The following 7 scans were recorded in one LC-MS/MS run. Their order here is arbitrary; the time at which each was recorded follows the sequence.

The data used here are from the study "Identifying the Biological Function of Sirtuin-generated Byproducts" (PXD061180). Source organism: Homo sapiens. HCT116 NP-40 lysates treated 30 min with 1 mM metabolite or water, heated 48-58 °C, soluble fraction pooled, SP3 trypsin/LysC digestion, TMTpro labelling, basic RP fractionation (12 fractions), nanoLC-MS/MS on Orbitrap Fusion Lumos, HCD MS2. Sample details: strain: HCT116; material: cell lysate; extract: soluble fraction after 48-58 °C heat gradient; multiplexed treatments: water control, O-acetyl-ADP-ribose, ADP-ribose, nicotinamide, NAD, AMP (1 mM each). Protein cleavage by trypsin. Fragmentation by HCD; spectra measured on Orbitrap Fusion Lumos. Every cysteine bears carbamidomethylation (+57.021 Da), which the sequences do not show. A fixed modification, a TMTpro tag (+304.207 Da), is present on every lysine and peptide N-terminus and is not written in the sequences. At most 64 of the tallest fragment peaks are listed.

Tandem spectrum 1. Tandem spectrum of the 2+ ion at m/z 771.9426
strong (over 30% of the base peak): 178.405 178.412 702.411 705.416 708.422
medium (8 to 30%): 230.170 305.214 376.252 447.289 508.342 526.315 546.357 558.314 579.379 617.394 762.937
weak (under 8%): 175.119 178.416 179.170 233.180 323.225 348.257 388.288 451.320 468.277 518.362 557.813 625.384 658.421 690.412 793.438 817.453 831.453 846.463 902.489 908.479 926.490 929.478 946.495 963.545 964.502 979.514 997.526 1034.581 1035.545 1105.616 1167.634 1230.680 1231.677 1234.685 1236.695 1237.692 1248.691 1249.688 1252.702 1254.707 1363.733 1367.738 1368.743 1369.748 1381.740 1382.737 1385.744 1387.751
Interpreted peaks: 708.422 -> y3 | 546.357 -> b2 | 762.937 -> prec-H2O(2+) | 579.379 -> y2 | 617.394 -> b3 | 305.214 -> tag ion | 451.320 -> y1 | 690.412 -> y3-H2O | 908.479 -> y4-H2O | 979.514 -> y5-H2O | 817.453 -> b4-H2O | 518.362 -> a2 | 997.526 -> y5 | 946.495 -> b5-H2O | 926.490 -> y4 | 964.502 -> b5
Likeliest peptide: QIAW[Dioxidation]EQK - 90%
Retention time: 19.2 min

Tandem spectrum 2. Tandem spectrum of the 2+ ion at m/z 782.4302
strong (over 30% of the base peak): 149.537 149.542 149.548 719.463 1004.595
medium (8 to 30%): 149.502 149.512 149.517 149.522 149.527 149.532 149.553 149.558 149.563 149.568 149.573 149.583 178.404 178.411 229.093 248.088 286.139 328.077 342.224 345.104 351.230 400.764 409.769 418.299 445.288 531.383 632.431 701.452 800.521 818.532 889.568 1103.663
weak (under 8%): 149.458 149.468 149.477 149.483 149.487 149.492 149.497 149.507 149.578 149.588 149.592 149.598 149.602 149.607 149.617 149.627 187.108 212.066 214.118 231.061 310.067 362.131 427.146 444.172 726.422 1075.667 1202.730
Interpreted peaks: 1004.595 -> b7 | 719.463 -> b4 | 701.452 -> b4-H2O | 531.383 -> b2 | 1103.663 -> b8 | 418.299 -> b1 | 632.431 -> b3 | 818.532 -> b5 | 889.568 -> b6 | 345.104 -> y3-NH3 | 800.521 -> b5-H2O | 248.088 -> y2 | 286.139 -> int VAD | 1202.730 -> b9 | 362.131 -> y3 | 231.061 -> y2-NH3 | 444.172 -> y4-NH3 | 1075.667 -> a8
Likeliest peptide: LITSVADVVNND - 99%
Retention time: 79.0 min

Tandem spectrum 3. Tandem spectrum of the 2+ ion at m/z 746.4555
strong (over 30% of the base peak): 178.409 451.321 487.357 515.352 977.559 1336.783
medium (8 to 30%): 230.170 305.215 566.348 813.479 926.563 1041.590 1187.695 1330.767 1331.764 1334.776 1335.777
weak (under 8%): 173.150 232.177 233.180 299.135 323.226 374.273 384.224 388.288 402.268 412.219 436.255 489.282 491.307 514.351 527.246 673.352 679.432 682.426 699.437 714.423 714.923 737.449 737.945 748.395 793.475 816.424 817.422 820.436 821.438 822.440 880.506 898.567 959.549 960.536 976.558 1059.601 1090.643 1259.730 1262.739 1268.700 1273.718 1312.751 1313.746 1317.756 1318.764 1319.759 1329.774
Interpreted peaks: 977.559 -> y6 | 515.352 -> b2 | 487.357 -> a2 | 451.321 -> y1 | 305.215 -> tag ion | 1041.590 -> b7 | 566.348 -> y2 | 813.479 -> b5 | 926.563 -> b6 | 793.475 -> y4 | 679.432 -> y3 | 737.945 -> prec-NH3(2+) | 880.506 -> y5 | 959.549 -> y6-H2O | 527.246 -> int PSNID | 1090.643 -> y7 | 699.437 -> b4 | 374.273 -> a1 | 960.536 -> y6-NH3 | 299.135 -> int PSN | 737.449 -> prec-H2O(2+) | 402.268 -> b1 | 898.567 -> a6 | 489.282 -> y6(2+) | 412.219 -> int IPSN
Likeliest peptide: PIPSNIDK - 99%
Retention time: 29.3 min

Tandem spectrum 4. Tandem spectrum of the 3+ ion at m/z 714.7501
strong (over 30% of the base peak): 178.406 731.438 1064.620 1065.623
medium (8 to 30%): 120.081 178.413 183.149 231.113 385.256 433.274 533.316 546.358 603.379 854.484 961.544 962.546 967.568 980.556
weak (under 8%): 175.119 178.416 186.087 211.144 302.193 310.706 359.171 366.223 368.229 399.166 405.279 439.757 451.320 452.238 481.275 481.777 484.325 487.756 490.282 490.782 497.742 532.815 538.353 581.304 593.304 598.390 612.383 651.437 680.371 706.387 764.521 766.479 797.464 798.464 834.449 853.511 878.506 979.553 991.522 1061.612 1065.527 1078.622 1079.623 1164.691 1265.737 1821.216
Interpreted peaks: 1064.620 -> y10 | 731.438 -> b4 | 433.274 -> b1 | 546.358 -> b2 | 854.484 -> y8 | 120.081 -> Imm-F | 603.379 -> b3 | 183.149 -> int PL-CO | 961.544 -> b6-H2O | 385.256 -> y3 | 533.316 -> y10(2+) M+1 | 967.568 -> y9 | 532.815 -> y10(2+) | 979.553 -> b6 | 878.506 -> b5 | 186.087 -> int GQ | 1079.623 -> b7 M+1 | 1078.622 -> b7 | 211.144 -> int PL | 581.304 -> int PLGGQQ | 175.119 -> y1 | 405.279 -> a1 | 612.383 -> y5 | 368.229 -> y3-NH3 | 797.464 -> y7 | 484.325 -> y4
Likeliest peptide: QIGQFTVPLGGQQVPLR - 99%
Retention time: 77.0 min

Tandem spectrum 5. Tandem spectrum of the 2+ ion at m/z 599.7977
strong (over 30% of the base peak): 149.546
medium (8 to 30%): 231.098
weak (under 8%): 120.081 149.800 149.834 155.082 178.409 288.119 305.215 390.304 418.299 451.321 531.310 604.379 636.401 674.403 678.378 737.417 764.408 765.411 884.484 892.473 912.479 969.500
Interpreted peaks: 231.098 -> y2 | 418.299 -> b1 | 288.119 -> y3 | 120.081 -> Imm-F | 764.408 -> b3 | 604.379 -> b2 | 390.304 -> a1 | 305.215 -> tag ion
Likeliest peptide: IWCFGPD - 98%
Retention time: 77.9 min

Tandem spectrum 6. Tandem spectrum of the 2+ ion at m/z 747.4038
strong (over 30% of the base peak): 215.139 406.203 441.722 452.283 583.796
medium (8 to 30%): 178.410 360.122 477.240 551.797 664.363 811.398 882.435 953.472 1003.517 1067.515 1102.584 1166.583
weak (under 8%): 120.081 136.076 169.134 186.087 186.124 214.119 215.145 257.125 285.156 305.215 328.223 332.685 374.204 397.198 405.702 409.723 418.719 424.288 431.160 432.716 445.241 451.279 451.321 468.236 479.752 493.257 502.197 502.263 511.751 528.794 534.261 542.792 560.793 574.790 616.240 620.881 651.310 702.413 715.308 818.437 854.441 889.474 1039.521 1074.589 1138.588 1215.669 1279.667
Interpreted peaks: 215.139 -> y2 | 452.283 -> b1 | 1067.515 -> b7 | 664.363 -> b3 | 360.122 -> int PDM[Oxidation] | 811.398 -> b4 | 1166.583 -> b8 | 882.435 -> b5 | 1102.584 -> b8-CH4SO | 953.472 -> b6 | 1003.517 -> b7-CH4SO | 1215.669 -> b9-CH4SO | 1279.667 -> b9 | 616.240 -> int PDM[Oxidation]AAN | 186.124 -> int NV-CO | 424.288 -> a1 | 1138.588 -> a8 | 889.474 -> b6-CH4SO | 328.223 -> y3 | 818.437 -> b5-CH4SO | 257.125 -> int AAN | 431.160 -> int PDM[Oxidation]A | 305.215 -> tag ion | 214.119 -> int NV | 186.087 -> int AN | 120.081 -> Imm-F | 854.441 -> a5 | 502.197 -> int PDM[Oxidation]AA | 1039.521 -> a7 | 285.156 -> int ANV
Likeliest peptide: FPDM[Oxidation]AANVIPV - 99%
Retention time: 81.7 min

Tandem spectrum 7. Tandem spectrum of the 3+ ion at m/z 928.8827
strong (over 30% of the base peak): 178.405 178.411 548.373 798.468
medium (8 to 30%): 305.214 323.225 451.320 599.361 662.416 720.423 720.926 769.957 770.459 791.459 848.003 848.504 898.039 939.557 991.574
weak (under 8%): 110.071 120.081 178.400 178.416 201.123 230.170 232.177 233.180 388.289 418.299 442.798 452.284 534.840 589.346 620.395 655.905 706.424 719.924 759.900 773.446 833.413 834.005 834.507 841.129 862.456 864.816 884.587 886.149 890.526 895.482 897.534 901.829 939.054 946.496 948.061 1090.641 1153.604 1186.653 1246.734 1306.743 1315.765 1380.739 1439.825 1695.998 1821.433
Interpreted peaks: 548.373 -> y2 | 798.468 -> b9(2+) | 848.504 -> b10(2+) M+1 | 720.926 -> b7(2+) M+1 | 848.003 -> b10(2+) | 720.423 -> b7(2+) | 662.416 -> y3 | 770.459 -> b8(2+) M+1 | 451.320 -> y1 | 939.557 -> b12-H2O(2+) M+1 | 599.361 -> b5(2+) | 991.574 -> y6 | 791.459 -> y4 | 769.957 -> b8(2+) | 305.214 -> tag ion | 884.587 -> b2 | 1090.641 -> y7 | 897.534 -> b11(2+) | 939.054 -> b12-H2O(2+) | 655.905 -> b6(2+) | 1246.734 -> y9 | 890.526 -> y5 | 948.061 -> b12(2+) | 452.284 -> b1 | 442.798 -> b2(2+) | 773.446 -> y4-H2O | 120.081 -> Imm-F | 534.840 -> b4(2+)
Likeliest peptide: FKPSEIEVGVVTVENPK - 99%
Retention time: 72.8 min